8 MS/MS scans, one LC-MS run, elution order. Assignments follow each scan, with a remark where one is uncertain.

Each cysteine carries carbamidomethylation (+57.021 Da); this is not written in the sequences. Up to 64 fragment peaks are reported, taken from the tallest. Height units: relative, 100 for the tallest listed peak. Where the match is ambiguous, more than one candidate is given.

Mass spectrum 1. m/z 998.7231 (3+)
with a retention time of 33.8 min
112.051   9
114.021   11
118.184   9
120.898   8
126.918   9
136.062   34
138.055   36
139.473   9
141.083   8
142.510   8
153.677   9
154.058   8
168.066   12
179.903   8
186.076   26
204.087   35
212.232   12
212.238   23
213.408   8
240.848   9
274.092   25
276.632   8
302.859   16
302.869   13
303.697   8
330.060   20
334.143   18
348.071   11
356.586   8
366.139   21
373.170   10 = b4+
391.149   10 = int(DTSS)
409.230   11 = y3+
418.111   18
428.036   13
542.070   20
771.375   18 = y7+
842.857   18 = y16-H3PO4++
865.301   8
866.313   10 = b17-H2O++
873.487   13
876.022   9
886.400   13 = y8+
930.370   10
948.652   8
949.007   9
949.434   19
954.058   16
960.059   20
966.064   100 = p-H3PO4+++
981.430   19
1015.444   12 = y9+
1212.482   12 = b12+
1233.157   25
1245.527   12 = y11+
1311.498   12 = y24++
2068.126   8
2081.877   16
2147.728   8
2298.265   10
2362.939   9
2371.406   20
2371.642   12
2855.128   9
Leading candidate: VGDTGSQEGDHEPS(ph)GSETEEDTSSSPHR (low); alternatively VGDTGSQEGDHEPSGS(ph)ETEEDTSSSPHR (very low)

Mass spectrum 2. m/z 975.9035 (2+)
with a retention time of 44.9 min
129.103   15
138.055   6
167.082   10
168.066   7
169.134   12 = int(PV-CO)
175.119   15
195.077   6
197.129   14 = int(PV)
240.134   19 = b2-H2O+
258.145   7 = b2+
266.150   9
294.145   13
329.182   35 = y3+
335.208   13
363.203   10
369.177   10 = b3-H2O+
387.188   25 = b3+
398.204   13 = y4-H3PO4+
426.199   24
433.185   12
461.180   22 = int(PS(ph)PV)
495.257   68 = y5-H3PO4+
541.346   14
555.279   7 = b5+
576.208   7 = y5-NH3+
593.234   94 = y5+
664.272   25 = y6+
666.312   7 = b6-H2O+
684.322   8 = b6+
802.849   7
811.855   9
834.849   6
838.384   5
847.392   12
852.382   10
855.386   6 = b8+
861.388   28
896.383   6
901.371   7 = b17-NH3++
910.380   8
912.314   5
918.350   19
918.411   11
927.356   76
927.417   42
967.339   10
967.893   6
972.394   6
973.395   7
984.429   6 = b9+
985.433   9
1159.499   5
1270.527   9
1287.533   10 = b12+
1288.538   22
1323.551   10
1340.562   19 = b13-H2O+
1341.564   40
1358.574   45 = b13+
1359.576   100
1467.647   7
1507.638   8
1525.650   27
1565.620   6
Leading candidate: EKEPAEGNESSEAPS(ph)PVN (very high)

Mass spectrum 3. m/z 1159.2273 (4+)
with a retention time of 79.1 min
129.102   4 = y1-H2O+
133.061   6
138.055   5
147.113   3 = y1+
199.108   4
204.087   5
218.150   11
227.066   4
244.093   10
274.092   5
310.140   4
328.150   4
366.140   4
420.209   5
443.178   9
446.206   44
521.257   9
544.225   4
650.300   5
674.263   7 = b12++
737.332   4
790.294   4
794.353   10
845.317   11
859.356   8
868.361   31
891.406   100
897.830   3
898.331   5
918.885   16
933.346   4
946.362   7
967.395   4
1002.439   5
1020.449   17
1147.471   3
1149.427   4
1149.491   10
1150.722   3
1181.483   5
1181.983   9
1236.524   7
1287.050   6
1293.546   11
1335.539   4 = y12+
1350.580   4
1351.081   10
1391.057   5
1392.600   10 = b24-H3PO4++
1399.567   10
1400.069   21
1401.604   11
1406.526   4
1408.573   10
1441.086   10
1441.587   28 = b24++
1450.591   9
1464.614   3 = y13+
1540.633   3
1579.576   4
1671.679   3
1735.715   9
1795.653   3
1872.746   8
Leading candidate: KLCNGVNDCGDNSDES(ph)PQQNCRPRTGEENCNVNNGGCAQK as its M+1 isotope (very low); alternatively KLCNGVNDCGDNS(ph)DESPQQNCRPRTGEENCNVNNGGCAQK as its M+1 isotope (very low)

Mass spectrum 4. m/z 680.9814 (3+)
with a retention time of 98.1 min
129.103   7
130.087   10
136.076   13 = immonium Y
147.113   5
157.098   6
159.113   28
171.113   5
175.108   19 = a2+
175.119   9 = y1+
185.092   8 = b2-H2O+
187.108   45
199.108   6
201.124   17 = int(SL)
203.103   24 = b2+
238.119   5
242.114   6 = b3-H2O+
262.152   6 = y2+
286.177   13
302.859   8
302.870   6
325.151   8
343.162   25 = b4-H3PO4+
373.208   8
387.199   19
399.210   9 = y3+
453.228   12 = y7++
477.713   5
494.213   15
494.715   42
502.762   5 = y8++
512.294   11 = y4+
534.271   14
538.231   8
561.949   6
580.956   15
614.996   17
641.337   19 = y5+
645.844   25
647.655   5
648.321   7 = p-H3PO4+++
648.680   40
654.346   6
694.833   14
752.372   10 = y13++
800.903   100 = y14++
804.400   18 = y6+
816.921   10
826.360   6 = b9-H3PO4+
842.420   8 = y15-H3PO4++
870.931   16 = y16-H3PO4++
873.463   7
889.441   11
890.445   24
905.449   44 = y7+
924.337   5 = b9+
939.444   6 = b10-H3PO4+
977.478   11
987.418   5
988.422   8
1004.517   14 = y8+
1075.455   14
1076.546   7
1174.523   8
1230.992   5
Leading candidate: TTGT(ph)PPDSSLVTYELHSR (very high)

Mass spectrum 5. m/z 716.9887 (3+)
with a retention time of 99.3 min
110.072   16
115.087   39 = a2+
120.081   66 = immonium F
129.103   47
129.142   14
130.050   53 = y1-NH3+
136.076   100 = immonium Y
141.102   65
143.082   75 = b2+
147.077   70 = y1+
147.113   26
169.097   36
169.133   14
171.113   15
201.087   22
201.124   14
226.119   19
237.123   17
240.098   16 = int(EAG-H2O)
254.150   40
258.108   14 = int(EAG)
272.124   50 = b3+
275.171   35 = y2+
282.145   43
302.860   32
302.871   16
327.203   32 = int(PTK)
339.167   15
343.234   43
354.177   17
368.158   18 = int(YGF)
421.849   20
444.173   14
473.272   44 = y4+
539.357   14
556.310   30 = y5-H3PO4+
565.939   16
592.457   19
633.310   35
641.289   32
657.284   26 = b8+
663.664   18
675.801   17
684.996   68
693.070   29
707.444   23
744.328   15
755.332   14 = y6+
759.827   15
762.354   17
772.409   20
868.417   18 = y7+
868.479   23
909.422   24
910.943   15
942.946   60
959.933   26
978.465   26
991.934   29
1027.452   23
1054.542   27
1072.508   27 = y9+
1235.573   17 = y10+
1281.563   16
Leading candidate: AAEAGGAEEQYGFLTT(ph)PTKQ (high)

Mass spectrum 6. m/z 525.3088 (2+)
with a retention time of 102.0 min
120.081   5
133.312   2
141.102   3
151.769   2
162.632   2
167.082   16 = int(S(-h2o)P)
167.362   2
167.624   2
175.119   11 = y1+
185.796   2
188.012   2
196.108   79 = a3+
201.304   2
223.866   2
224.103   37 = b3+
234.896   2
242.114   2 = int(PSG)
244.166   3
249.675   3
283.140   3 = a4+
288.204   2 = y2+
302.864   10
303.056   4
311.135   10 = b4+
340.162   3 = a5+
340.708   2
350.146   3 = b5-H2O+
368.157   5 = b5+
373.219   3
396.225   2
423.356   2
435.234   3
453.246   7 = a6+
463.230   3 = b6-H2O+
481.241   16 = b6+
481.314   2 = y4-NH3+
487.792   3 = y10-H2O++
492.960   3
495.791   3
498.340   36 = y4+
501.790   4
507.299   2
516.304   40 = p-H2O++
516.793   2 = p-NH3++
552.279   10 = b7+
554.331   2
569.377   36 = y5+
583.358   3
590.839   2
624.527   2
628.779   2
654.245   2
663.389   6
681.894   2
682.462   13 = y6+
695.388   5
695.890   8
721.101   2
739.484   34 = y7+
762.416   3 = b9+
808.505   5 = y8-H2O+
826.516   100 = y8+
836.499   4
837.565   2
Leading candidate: GS(-h2o)PSGLAPILR (moderate); alternatively GSPS(-h2o)GLAPILR (very low)

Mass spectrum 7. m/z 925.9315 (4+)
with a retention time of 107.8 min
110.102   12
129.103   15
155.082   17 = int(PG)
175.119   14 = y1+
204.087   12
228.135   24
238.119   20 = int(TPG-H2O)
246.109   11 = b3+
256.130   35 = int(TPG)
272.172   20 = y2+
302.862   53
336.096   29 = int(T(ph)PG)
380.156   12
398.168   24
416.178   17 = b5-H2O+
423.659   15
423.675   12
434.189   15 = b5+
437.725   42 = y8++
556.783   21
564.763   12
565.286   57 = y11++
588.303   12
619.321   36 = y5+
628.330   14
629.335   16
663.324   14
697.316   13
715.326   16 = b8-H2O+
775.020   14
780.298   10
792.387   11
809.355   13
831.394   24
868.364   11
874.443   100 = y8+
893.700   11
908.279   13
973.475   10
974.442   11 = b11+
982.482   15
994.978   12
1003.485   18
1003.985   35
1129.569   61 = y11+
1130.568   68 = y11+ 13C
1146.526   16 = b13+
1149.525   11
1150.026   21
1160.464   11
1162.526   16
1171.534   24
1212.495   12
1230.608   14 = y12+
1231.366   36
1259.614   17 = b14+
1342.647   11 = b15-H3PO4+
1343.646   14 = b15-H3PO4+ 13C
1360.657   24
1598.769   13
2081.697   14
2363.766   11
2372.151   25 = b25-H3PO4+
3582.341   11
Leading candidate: SGTSTPTTPGSTAIT(ph)PGTPPSYSSRTPGTPGTPSYPR as its M+1 isotope (low); alternatively SGTSTPTTPGSTAITPGT(ph)PPSYSSRTPGTPGTPSYPR as its M+1 isotope (very low); alternatively SGTSTPTTPGSTAITPGTPPS(ph)YSSRTPGTPGTPSYPR as its M+1 isotope (very low)

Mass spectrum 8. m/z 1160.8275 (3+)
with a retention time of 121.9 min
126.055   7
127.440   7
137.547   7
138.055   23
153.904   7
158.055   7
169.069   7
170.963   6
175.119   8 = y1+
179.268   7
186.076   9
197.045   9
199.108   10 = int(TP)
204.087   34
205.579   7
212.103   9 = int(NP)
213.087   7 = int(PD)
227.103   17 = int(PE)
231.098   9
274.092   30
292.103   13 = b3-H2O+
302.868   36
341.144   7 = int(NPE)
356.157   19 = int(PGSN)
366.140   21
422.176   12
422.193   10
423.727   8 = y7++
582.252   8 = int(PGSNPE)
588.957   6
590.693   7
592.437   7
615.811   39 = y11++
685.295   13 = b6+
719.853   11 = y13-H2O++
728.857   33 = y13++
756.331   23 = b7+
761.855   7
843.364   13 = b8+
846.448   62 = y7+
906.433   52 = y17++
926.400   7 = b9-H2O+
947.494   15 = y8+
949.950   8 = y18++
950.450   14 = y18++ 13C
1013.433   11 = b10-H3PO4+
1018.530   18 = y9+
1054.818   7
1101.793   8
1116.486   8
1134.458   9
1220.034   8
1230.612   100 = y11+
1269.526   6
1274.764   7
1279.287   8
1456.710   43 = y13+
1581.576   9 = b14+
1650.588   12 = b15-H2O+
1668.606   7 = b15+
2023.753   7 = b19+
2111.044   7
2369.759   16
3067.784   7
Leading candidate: DHGFEVASTS(ph)PEDESPGSNPEPDATPFQEGLR as its M+1 isotope (moderate); alternatively DHGFEVAST(ph)SPEDESPGSNPEPDATPFQEGLR as its M+1 isotope (very low)

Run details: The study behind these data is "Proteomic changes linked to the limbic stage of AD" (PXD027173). Species of origin: Homo sapiens. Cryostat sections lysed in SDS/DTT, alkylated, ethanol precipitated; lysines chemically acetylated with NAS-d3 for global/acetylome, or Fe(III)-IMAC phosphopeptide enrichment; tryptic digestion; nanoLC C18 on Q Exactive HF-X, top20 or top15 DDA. The sample: material: brain tissue, entorhinal cortex; clinical group: Alzheimer's disease (Braak stage III-IV); extract: Fe(III)-IMAC phosphopeptide enrichment. Protein digestion was performed with trypsin. Dissociation method: HCD.